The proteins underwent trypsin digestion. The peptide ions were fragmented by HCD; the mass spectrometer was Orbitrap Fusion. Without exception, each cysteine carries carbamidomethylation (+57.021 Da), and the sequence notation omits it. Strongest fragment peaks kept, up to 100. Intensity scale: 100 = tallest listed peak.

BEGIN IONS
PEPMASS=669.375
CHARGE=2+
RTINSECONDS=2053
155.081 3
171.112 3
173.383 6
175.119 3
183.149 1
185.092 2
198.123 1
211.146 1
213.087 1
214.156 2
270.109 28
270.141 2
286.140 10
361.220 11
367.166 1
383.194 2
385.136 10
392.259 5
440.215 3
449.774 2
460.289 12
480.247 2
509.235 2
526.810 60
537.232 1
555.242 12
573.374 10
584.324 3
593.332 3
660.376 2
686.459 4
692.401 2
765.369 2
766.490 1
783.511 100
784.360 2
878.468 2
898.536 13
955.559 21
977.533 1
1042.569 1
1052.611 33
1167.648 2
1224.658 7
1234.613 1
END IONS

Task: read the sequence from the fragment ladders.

In neutral form, the 2+ precursor at m/z 669.375 has a mass of 1336.735 Da.

y fragments, read from the C-terminus, starting with one water and one proton (19.018):
y1 175.119: +156.101 = R
y3 361.220: +186.101 = a gap that fits S + V (order open)
y4 460.289: +99.069 = V
y5 573.374: +113.085 = L/I
y6 686.459: +113.085 = L/I
y7 783.511: +97.052 = P
y8 898.536: +115.025 = D
y9 955.559: +57.023 = G
y10 1052.611: +97.052 = P
y11 1167.648: +115.037 = D
y12 1224.658: +57.010 = G
Difference between MH+ and the last y ion: 113.08 = L/I

b series from the N-terminal end, starting value H+ (1.007):
b2 171.112: +170.105 = a gap that fits A + V, or G + L/I (order open)
b3 286.140: +115.028 = D
b4 383.194: +97.054 = P
b5 440.215: +57.021 = G
b6 555.242: +115.027 = D
b? 878.468: +323.226 = a stretch of undetermined residues
b? 977.533: +99.065 = V
What remains between the final b ion and the whole peptide (MH+, less water)? 342.20 = a gap that fits R + W (order open)

Combined: LGDPGDPLLV(186.101 Da)R. These steps give only the mass of each gap. L is written for L/I.

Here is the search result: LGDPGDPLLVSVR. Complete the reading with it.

SV weighs 186.100, for the gap of 186.101.
Calculated mass 1336.735 Da; observed 1336.735 Da.

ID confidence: very strong
Peak assignments: int(PG) at 155.081 | b(2) at 171.112 | y(1) at 175.119 | int(PL-CO) at 183.149 | int(DP-CO) at 185.092 | int(PL) at 211.146 | int(DP) at 213.087 | int(GDP) at 270.109 | b(3) at 286.140 | y(3) at 361.220 | b(4) at 383.194 | int(DPGD) at 385.136 | y(7)++ at 392.259 | b(5) at 440.215 | y(8)++ at 449.774 | y(4) at 460.289 | int(PGDPL) at 480.247 | y(10)++ at 526.810 | b(6)-H2O at 537.232 | b(6) at 555.242 | y(5) at 573.374 | y(11)++ at 584.324 | int(PGDPLL) at 593.332 | precursor-H2O++ at 660.376 | y(6) at 686.459 | y(7)-NH3 at 766.490 | y(7) at 783.511 | b(9) at 878.468 | y(8) at 898.536 | y(9) at 955.559 | b(10) at 977.533 | y(10) at 1052.611 | y(11) at 1167.648 | y(12) at 1224.658